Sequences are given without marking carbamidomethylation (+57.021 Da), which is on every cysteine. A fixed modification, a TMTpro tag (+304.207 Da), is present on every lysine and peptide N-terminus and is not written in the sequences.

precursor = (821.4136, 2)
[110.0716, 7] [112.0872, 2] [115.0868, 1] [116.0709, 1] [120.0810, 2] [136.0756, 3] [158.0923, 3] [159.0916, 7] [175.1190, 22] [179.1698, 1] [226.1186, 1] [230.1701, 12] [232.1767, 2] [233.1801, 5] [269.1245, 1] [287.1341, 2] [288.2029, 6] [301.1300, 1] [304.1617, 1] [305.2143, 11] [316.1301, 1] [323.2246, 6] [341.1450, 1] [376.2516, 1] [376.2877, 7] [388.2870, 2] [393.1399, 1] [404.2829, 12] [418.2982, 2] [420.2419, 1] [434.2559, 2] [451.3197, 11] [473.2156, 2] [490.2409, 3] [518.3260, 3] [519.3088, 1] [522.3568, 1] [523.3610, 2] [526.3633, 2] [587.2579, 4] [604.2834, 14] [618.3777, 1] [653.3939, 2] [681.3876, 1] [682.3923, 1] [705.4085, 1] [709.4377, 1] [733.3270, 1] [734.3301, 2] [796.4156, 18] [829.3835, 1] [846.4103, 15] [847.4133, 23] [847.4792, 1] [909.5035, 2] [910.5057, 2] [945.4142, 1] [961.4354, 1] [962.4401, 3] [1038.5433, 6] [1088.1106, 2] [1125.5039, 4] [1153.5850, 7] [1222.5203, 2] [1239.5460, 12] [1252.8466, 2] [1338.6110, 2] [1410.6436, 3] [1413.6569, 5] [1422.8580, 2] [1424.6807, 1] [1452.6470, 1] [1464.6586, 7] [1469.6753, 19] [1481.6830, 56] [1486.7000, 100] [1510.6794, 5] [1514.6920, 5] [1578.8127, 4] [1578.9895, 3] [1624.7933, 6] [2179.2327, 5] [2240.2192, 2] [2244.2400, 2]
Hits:
- VNYDLENWER, 99%
Molecular formula: C67[13C]7H109N17[15N]2O23; Monoisotopic mass: 1640.8119 Da; Error: +0.4 ppm; Bond coverage: 9 of 9; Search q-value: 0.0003; Protein match: Aminopeptidase N (ANPEP, A0A9F3W2L3); Neutral mass: 1640.813 Da; Order taken from the database: none
Peak identities: 112.0872 imm(R-NH3), 136.0756 imm(Y), 158.0923 y(1)-NH3+, 159.0916 imm(W), 175.1190 y(1)+, 287.1341 y(2)-NH3+, 304.1617 y(2)+, 305.2143 whole tag, 376.2877 a(1)+, 393.1399 int NYD, 404.2829 b(1)+, 473.2156 y(3)-NH3+, 490.2409 y(3)+, 518.3260 b(2)+, 587.2579 y(4)-NH3+, 604.2834 y(4)+, 653.3939 a(3)+, 681.3876 b(3)+, 733.3270 y(5)+, 796.4156 b(4)+, 829.3835 y(6)-NH3+, 846.4103 y(6)+, 909.5035 b(5)+, 961.4354 y(7)+, 1038.5433 b(6)+

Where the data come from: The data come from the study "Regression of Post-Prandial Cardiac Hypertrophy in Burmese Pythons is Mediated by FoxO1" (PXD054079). Organism(s): Python bivittatus. Sample details: material: heart ventricle tissue; mixed: pooled feeding timepoints (TMT multiplex). Proteolytic enzyme: trypsin. Spectra were acquired on Q Exactive HF-X. The software merged each recognised isotope cluster into one peak at charge 1.